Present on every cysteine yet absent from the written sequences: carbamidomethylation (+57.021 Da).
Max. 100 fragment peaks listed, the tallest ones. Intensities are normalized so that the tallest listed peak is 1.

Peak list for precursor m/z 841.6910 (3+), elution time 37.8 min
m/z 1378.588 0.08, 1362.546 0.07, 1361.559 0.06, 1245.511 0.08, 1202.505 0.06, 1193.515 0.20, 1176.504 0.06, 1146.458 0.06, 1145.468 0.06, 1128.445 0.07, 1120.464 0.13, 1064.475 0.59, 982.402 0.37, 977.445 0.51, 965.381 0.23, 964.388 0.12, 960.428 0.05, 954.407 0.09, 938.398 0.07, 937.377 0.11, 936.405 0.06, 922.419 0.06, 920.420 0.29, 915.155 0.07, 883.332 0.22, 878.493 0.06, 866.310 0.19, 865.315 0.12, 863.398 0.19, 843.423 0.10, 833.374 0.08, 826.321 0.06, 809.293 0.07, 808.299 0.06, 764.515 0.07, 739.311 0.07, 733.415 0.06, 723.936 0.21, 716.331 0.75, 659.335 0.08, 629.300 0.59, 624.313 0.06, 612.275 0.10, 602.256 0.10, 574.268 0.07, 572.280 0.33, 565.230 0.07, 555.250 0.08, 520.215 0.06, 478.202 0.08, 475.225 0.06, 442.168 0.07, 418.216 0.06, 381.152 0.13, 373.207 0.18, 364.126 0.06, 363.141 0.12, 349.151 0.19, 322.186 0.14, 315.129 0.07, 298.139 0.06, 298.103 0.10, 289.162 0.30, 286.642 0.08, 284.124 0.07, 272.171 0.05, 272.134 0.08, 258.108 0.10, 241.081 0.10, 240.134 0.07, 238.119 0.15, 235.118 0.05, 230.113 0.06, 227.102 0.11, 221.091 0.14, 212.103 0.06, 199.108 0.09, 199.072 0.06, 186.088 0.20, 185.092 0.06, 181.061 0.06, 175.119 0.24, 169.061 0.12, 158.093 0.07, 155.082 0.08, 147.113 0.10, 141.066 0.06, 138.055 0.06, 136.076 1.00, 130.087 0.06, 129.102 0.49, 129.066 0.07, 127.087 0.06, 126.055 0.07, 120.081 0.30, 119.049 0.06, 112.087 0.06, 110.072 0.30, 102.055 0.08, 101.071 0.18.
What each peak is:
y1	175.119
y2	289.162
y4	475.225
y4^2	238.119
y5	572.280
y5^2	286.642
y6	629.300
y7	716.331
y8	863.398
y9	920.420
y10	977.445
y11	1064.475
y12	1193.515
y14	1378.588
y23^2	1176.504
b7	826.321
b8	883.332
b8^2	442.168
b9	982.402
b10	1145.468
y1-NH3	158.093
y2-NH3	272.134
y5-NH3	555.250
y6-NH3	612.275
y10-NH3	960.428
y14-NH3	1361.559
b7-H2O	808.299
b7-NH3	809.293
b8-H2O	865.315
b8-NH3	866.310
b9-H2O	964.388
b9-NH3	965.381
b10-NH3	1128.445
a9	954.407
internal GP-CO	127.087
internal GP	155.082
internal PS	185.092
internal GQ	186.088
internal GPG	212.103
internal YG	221.091
internal QE-CO	230.113
internal HP	235.118
internal QE	258.108
internal PGE	284.124
internal GQE	315.129
internal YGQ	349.151
imm. Q	101.071
imm. E	102.055
imm. H	110.072
imm. R-NH3	112.087
imm. F	120.081
imm. Y	136.076
Sequences that fit:
  [+43.0058]-QDHPSSMGVYGQESGGFSGPGENR, 0.99
PTMs: carbamylation on the N-terminus
Taxon: Homo sapiens
Order not shown by the fragments: D2-M7, G11-Q12, G21-E22

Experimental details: Sample origin: Homo sapiens. Sample details: material: peripheral blood mononuclear cells; treatment: inflammatory stimulation plus dexamethasone; extract: nuclear proteins; method: Q Exactive LC-MS/MS. Enzyme: trypsin. Fragmentation technique: HCD.